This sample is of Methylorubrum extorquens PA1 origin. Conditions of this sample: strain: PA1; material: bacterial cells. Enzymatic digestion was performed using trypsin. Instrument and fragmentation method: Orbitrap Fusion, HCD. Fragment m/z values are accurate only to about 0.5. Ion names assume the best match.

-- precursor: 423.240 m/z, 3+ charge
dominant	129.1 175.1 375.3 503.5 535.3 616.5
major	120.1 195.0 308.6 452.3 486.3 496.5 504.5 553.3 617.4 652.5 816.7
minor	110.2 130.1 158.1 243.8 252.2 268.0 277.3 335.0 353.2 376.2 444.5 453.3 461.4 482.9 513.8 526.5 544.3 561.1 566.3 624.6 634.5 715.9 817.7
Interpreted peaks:
y(4) 503.5
y(3) 375.3
y(1) 175.1
y(5) 616.5
b(5) 452.3
b(6) 553.3
y(4)-NH3 486.3
b(2) 195.0
y(4) isotope 504.5
b(7) 652.5
y(7) 816.7
b(6)²⁺ 277.3
y(3) isotope 376.2
Imm-H 110.2
y(11)²⁺ 566.3
y(1)-NH3 158.1
b(4) 353.2
b(5) isotope 453.3
y(7) isotope 817.7
b(10)²⁺ 482.9
Proposed peptides:
1. HGSAVTVLKAER - 0.99
Mods: none | Elemental formula: C54H94N18O17 | Theoretical neutral mass: 1266.7044 Da | Backbone bonds with an ion: 10 of 11 | Organism: Methylorubrum extorquens | Order taken from the database: S3-A4